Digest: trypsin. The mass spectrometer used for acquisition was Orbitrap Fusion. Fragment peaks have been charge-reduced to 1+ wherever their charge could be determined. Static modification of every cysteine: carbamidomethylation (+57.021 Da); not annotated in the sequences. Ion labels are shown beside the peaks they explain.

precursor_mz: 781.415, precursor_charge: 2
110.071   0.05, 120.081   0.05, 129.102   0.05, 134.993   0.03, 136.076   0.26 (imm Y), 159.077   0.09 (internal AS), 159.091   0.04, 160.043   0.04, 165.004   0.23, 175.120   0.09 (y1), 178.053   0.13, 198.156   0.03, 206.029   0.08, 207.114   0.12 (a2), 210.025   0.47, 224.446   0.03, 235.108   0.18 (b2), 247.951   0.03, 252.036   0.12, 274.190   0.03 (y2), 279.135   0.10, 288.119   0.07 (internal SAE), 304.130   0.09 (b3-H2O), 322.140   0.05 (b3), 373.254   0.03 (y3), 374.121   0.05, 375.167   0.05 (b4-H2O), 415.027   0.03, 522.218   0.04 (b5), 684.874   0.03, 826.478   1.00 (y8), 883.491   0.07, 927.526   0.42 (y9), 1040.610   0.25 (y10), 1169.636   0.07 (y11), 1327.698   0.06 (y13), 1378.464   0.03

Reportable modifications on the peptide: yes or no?
No, none.

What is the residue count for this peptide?
Length: 15 residues.

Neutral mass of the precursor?
In daltons, 1560.815, from (m/z − 1.00728) × 2.

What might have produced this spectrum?
YASAELTPAGVEVVR
Conf.: very strong, 99%

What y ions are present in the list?
y1, y2, y3, y8, y9, y10, y11 and y13.

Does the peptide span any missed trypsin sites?
The peptide contains none.